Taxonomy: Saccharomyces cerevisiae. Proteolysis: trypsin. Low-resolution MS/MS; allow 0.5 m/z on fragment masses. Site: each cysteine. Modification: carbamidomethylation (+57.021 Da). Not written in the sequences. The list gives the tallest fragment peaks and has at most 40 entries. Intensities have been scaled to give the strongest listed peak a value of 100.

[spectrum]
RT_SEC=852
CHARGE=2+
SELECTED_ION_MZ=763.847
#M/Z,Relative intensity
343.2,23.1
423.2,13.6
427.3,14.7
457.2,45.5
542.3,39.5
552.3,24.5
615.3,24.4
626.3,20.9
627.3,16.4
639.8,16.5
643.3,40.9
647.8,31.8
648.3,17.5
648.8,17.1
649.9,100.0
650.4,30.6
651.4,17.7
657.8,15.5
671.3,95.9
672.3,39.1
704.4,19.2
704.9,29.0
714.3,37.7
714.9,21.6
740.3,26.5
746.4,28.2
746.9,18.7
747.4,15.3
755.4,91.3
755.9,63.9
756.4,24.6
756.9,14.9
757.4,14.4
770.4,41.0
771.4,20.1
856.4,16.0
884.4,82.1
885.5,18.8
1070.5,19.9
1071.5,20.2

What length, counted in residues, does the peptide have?
The peptide is 13 residues long.

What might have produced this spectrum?
1. VNENWNVEDGHIT, firm, 99%

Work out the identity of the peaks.
343.2 (b3+), 427.3 (y4+), 457.2 (b4+), 542.3 (y5+), 615.3 (a5+), 626.3 (b5-NH3+), 643.3 (b5+), 647.8 (b11++), 671.3 (y6+), 672.3 (y6+ isotope), 704.4 (b12++), 714.3 (y12++), 740.3 (b6-NH3+), 757.4 (b6+), 770.4 (y7+), 771.4 (y7+ isotope), 856.4 (b7+), 884.4 (y8+), 885.5 (y8+ isotope), 1070.5 (y9+)

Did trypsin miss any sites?
Missed cleavages: none.